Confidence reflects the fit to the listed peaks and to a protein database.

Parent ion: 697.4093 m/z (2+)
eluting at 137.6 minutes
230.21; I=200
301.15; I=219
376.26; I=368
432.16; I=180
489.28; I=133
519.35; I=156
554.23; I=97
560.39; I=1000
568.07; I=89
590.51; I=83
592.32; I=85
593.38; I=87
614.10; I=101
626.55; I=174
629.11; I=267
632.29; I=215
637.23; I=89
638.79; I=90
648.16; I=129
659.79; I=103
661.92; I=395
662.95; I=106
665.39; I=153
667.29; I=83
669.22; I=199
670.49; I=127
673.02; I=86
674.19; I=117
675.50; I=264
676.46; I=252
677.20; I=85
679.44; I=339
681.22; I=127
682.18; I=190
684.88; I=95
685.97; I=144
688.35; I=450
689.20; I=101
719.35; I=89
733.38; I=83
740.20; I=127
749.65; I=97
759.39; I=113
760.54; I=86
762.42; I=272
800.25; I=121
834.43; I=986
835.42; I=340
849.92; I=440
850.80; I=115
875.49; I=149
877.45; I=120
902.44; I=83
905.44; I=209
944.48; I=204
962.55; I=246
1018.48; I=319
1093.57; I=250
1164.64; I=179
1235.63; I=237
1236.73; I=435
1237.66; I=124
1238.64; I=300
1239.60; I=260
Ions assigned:
y1 +K(tmt) 376.26
y2 +L 489.28
y3 +A 560.39
y4 +D 675.50
y5 +S 762.42
y6 +L 875.49
y7 +S 962.55
y8 +M 1093.57
b1 +(tmt)-A 301.15
b2 +M 432.16
b3 +S 519.35
b4 +L 632.29
b5 +S 719.35
b6 +D 834.43
b7 +A 905.44
b8 +L 1018.48
a7 877.45
prec-H2O(2+) 688.35
b6+i 835.42
Likeliest peptide: (tmt)-AMSLSDALK(tmt), 99%
Modified residues: a TMT 6/10/11-plex tag on the N-terminus and a TMT 6/10/11-plex tag on K9; Intensity explained: 45%; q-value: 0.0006; Protein match: Perilipin-1 (Plin1, Q8CGN5); Location: 382-390

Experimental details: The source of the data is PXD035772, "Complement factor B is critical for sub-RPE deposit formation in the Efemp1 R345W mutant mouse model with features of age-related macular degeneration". Species of origin: Mus musculus. Protease: trypsin. Instrument used: Orbitrap Fusion Lumos. Fragmentation used: CID. The fragment scans are low resolution (about ±0.5 m/z).